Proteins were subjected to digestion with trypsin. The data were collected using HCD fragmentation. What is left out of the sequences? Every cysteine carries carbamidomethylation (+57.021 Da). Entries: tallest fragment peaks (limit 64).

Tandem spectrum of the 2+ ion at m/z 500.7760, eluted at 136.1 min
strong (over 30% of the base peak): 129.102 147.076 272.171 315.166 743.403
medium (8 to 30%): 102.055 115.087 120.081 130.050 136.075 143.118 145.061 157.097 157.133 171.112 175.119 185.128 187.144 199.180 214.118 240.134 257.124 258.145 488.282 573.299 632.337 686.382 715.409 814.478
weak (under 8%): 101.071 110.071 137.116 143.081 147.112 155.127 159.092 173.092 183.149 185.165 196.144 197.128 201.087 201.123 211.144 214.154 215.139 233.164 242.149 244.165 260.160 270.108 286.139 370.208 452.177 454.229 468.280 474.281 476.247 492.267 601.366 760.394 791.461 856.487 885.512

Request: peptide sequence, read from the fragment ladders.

The uncharged mass of the precursor at m/z 500.7760 (2+) is 999.537 Da.

For the y series, read from the C-terminus and start from water plus a proton (19.018):
y1 175.119: +156.101 = R
y2 272.171: +97.052 = P
y(n) 573.299: +301.128 = an unassigned stretch
y(n) 686.382: +113.083 = L/I
y(n) 743.403: +57.021 = G
y(n) 856.487: +113.084 = L/I
MH+ minus the last y ion: 144.06 = possibly G + S (order not shown)

The b-ion series, read from the N-terminus, with a start of 1.007 (one proton):
b(n) 145.061: +144.054 = possibly G + S (order not shown)
b(n) 258.145: +113.084 = L/I
b(n) 315.166: +57.021 = G

Reading, N- to C-terminus: <144.054>LGL<301.128>PR (unresolved stretches are given as masses). Any L could be I.

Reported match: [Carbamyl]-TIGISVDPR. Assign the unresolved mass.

144.054: [Carbamyl]-T, 144.053 by calculation
301.128: SVD, 301.127 by calculation
Its calculated mass is 999.535 Da, and the precursor gives 999.537.

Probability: 99%
Peak annotations:
b1: 145.06
y1: 175.12
b2-18: 240.13
b2: 258.15
y2: 272.17
b3: 315.17
y5: 573.30
y6: 686.38
y7: 743.40
y8: 856.49